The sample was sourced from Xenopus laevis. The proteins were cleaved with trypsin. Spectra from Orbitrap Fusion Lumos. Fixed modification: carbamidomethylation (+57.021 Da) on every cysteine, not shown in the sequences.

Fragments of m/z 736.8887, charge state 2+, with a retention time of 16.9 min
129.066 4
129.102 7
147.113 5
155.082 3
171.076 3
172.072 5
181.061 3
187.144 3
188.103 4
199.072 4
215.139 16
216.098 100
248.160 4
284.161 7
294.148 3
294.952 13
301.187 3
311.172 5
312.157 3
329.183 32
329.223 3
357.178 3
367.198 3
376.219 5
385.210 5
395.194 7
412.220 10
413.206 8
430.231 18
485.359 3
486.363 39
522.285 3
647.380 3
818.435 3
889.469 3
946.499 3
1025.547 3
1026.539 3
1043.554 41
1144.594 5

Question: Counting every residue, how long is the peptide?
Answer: The peptide has 16 residues.

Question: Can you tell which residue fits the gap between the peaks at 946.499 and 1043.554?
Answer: Between the peaks lies a gap of 97.055, matching proline (P), for which the residue mass is 97.053.

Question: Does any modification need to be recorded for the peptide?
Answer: No.

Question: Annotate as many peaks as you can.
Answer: b2 (216.10) | y12 (1043.55) | b3 (329.18) | b4 (430.23) | LT internal (215.14) | b4-H2O (412.22) | b4-NH3 (413.21) | y1-H2O (129.10) | y1 (147.11) | b3-H2O (311.17) | y13 (1144.59) | GN internal (172.07) | y4 (376.22) | b2-NH3 (199.07) | GA internal (129.07) | y2 (248.16) | a2 (188.10) | y11 (946.50) | y12-NH3 (1026.54) | y12(2+) (522.29) | PG internal (155.08) | y12-H2O (1025.55) | LT-CO internal (187.14) | y10 (889.47) | b3-NH3 (312.16) | a3 (301.19) | y9 (818.44) | y7 (647.38)

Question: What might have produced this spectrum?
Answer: TNLTPGAGNGTLGATK
Probability: 99%

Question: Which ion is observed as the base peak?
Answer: The ion b2 accounts for m/z 216.098: the first 2 residues (TN), charge 1+.

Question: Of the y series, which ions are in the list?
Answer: y1, y2, y4, y7, y9, y10, y11, y12 and y13.

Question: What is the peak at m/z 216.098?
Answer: The ion b2 accounts for m/z 216.098: the first 2 residues (TN), charge 1+.